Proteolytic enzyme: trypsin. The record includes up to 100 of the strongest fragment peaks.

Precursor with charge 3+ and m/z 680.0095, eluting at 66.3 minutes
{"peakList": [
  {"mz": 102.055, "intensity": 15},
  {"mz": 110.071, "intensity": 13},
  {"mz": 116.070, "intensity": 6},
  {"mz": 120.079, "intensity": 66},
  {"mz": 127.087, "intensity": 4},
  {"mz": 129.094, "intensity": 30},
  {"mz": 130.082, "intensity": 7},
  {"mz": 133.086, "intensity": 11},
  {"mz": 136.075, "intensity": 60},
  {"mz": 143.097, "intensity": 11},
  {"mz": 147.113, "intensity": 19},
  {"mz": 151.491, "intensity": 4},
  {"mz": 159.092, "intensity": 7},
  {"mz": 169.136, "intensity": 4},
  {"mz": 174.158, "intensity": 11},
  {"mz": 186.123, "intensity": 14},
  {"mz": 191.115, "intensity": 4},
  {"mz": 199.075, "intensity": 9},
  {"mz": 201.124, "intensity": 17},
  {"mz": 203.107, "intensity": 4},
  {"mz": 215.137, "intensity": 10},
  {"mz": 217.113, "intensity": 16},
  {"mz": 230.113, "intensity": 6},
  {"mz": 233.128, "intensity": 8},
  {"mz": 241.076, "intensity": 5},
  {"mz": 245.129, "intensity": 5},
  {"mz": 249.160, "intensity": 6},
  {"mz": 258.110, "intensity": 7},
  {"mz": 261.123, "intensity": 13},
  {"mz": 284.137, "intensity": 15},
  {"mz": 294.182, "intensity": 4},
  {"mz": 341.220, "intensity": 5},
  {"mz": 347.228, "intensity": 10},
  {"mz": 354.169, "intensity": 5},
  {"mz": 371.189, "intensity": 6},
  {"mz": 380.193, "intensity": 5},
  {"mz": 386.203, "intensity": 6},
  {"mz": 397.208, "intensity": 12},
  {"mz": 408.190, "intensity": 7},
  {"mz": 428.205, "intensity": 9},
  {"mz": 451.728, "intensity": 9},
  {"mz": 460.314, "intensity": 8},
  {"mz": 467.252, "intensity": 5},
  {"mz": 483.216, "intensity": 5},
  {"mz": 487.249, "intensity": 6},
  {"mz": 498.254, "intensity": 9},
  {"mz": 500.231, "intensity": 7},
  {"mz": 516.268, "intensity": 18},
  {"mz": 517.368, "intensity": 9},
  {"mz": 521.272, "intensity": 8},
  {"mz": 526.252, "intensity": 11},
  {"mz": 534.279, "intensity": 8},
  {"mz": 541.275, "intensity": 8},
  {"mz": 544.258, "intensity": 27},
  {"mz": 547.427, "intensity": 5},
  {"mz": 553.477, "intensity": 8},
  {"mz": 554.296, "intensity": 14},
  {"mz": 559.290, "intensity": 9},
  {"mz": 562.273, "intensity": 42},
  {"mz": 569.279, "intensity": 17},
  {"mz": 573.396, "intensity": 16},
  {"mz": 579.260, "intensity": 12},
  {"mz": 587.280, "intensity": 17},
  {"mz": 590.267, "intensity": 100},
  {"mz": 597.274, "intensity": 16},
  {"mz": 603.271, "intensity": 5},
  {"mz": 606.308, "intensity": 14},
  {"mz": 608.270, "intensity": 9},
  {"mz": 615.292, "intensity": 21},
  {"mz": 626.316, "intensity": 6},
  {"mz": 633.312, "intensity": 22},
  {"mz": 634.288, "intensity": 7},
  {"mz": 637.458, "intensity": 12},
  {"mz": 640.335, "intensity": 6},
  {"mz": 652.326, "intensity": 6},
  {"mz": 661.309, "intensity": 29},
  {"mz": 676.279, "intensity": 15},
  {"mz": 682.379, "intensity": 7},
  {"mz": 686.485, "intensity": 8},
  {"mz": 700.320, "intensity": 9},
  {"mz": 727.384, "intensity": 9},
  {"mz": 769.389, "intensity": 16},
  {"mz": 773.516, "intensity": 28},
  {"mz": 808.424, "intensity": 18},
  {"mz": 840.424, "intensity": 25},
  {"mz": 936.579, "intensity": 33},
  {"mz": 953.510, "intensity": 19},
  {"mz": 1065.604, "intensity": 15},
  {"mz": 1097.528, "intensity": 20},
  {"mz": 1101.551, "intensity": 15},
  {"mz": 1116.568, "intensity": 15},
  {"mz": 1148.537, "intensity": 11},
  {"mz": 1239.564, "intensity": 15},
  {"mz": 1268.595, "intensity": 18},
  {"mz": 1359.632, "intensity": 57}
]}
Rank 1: QEIECQNQEYSLLLSIK
Estimated probability: 99%
Chemical formula: C88H144N22O31S
Theoretical neutral mass: 2037.0089 Da
Bond coverage: 11 of 16
Explained peaks:
- immonium E, 102.06
- immonium Y, 136.08
- y1, 147.11
- a2, 230.11
- b2, 258.11
- y3, 347.23
- b3-NH3, 354.17
- b3, 371.19
- y4, 460.31
- b4-NH3, 483.22
- b4, 500.23
- y5, 573.40
- y6, 686.49
- y7, 773.52
- y8, 936.58
- y9, 1065.60